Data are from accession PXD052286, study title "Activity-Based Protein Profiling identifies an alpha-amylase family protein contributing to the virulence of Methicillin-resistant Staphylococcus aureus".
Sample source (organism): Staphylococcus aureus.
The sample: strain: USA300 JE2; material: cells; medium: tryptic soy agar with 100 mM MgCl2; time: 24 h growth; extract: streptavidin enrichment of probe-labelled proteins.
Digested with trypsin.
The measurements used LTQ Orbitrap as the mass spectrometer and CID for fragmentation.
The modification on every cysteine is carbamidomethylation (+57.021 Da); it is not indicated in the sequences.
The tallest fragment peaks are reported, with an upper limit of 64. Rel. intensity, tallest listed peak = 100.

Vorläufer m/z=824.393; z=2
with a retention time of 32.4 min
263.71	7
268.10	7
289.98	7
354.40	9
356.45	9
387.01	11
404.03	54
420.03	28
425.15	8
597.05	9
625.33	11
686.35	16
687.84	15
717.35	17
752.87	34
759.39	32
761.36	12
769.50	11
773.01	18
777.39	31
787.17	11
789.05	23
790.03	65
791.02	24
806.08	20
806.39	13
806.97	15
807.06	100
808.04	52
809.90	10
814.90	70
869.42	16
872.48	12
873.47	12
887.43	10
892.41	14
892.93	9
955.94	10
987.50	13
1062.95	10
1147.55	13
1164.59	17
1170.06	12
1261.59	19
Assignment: WSLNCDINNEAALK
Conf.: 90%
Mods: only the fixed ones
Formula: C70H110N20O24S
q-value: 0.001
Observed mass: 1646.771 Da
Residues whose order the peaks leave open: W1-S2, N8-K14
Ions assigned:
687.84	y(12)^2+
759.39	y(7)
872.48	y(8)
873.47	y(8) 13C
987.50	y(9)
1147.55	y(10)
1261.59	y(11)